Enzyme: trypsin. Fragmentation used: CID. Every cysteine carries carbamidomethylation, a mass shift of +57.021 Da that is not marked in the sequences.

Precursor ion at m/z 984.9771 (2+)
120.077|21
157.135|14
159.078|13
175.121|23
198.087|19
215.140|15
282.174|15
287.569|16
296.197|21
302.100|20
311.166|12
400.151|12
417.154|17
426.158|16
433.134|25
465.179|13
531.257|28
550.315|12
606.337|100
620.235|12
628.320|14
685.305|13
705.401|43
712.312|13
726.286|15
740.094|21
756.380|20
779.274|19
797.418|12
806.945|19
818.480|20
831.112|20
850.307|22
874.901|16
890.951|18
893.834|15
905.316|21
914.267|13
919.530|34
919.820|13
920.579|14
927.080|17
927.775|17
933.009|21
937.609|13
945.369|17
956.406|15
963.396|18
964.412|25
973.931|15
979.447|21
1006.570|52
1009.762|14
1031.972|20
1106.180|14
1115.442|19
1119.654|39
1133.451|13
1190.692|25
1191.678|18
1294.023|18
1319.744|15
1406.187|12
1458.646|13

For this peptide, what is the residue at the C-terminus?
It is arginine (R).

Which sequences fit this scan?
GEDMSMQALSTLVGNFLR (confident)

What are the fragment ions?
159.078 a2
175.121 y1
302.100 b3
433.134 b4
606.337 y5
705.401 y6
779.274 b7
818.480 y7
850.307 b8
919.530 y8
945.369 b9-H2O
963.396 b9
1006.570 y9
1119.654 y10
1133.451 b11-H2O
1190.692 y11

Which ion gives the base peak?
Ion: y5. m/z: 606.337. Corresponds to the last 5 residues (GNFLR), charge 1+.